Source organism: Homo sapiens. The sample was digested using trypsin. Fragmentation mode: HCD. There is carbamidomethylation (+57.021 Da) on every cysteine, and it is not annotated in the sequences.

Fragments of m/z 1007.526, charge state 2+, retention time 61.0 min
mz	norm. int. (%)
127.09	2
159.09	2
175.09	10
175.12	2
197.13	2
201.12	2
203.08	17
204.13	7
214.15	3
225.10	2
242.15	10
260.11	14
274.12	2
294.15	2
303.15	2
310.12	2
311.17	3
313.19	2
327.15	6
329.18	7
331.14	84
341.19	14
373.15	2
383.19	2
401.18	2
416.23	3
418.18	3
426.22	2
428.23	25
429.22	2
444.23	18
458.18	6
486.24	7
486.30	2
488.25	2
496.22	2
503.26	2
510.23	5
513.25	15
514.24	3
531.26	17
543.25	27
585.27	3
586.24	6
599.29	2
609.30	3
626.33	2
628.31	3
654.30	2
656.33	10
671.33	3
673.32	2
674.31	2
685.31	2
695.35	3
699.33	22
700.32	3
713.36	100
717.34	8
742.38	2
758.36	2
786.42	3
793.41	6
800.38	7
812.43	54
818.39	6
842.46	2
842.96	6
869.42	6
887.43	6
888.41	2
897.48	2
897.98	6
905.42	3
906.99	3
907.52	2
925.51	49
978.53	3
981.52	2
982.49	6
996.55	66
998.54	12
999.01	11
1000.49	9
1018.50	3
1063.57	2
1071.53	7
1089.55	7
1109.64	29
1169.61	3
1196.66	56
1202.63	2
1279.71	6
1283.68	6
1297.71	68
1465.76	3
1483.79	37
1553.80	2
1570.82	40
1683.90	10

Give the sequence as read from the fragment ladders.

The precursor appears at m/z 1007.526 with charge 2+; its neutral mass is 2013.037 Da.

Start at 19.018 (water plus a proton) and follow the y series from the C-terminus:
y2 204.13: +185.11 = a gap that may be G + K (this step gives no order)
y3 341.19: +137.06 = H
y4 428.23: +87.04 = S
y5 543.25: +115.02 = D
y6 656.33: +113.08 = L/I
y7 713.36: +57.03 = G
y8 812.43: +99.07 = V
y9 925.51: +113.08 = L/I
y10 996.55: +71.04 = A
y11 1109.64: +113.09 = L/I
y12 1196.66: +87.02 = S
y13 1297.71: +101.05 = T
y14 1483.79: +186.08 = W
y15 1570.82: +87.03 = S
y16 1683.90: +113.08 = L/I
Whole peptide (MH+) minus the last y ion: 330.14 = an unread stretch

b ions read from the N-terminal end; the starting point is a proton (1.007):
b2 203.08: +202.07 = a gap that may be A + M, or D + S (this step gives no order)
b3 331.14: +128.06 = Q
b4 444.23: +113.09 = L/I
b5 531.26: +87.03 = S
b6 717.34: +186.08 = W
b7 818.39: +101.05 = T
b8 905.42: +87.03 = S
b9 1018.50: +113.08 = L/I
b10 1089.55: +71.05 = A
b11 1202.63: +113.08 = L/I

Sequence with mass gaps: [202.07 Da]QLSWTSLALVGLDSH[185.11 Da]. Any L could be I.

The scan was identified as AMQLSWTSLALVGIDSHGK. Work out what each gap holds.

Gap 202.07 -> AM (202.078)
Gap 185.11 -> GK (185.116)
Peptide mass: 2013.035 Da (calculated).

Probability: 0.99
What each peak is:
mz,ion
159.09,imm W
175.09,a2
201.12,internal LS
203.08,b2
204.13,y2
214.15,internal QL-CO
225.10,internal SH
242.15,internal QL
260.11,internal MQ
274.12,internal SW
303.15,a3
311.17,internal QLS-H2O
329.18,internal QLS
331.14,b3
341.19,y3
416.23,a4
426.22,b4-H2O
428.23,y4
444.23,b4
503.26,a5
513.25,b5-H2O
514.24,b5-NH3
531.26,b5
543.25,y5
656.33,y6
695.35,y7-H2O
699.33,b6-H2O
713.36,y7
717.34,b6
800.38,b7-H2O
812.43,y8
818.39,b7
842.46,y16++
897.48,y17-H2O++
905.42,b8
925.51,y9
996.55,y10
999.01,prec-NH3++
1000.49,b9-H2O
1018.50,b9
1071.53,b10-H2O
1089.55,b10
1109.64,y11
1196.66,y12
1202.63,b11
1279.71,y13-H2O
1283.68,b12-H2O
1297.71,y13
1483.79,y14
1553.80,y15-NH3
1570.82,y15
1683.90,y16